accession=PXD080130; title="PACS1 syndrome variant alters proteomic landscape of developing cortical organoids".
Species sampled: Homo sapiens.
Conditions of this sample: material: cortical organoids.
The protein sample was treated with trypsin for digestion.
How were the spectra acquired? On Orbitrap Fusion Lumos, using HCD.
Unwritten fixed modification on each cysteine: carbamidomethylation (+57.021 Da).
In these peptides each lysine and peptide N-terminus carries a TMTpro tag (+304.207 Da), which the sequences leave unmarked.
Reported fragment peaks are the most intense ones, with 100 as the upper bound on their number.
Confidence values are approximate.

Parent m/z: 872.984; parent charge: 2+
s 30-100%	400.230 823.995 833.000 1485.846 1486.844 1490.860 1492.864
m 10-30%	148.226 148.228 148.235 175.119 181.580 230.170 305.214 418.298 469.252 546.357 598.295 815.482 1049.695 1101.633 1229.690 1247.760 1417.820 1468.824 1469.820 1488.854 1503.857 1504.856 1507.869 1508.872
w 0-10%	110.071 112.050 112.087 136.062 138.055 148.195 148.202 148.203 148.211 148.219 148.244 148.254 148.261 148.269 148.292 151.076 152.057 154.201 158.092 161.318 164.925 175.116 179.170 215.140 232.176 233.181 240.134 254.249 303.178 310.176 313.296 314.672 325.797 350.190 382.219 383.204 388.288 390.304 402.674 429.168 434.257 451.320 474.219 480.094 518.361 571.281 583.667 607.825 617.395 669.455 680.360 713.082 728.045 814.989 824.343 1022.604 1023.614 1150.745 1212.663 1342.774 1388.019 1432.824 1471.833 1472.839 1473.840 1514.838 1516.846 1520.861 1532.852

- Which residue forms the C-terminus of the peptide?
  Arginine (R).

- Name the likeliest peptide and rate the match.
  * LQAKES(+79.97)PQR - 99%

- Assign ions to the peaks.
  {"imm. R-17": 112.087, "y1-17": 158.092, "y1": 175.119, "y2": 303.178, "whole tag": 305.214, "y3-18": 382.219, "y3-17": 383.204, "a1": 390.304, "y3": 400.230, "b1": 418.298, "y4-98": 469.252, "a2": 518.361, "b2": 546.357, "y5-98": 598.295, "b3": 617.395, "prec-98^2": 823.995, "b4": 1049.695, "y7-98": 1101.633, "y8-98": 1229.690, "b6-98": 1247.760}

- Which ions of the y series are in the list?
  y1, y2 and y3.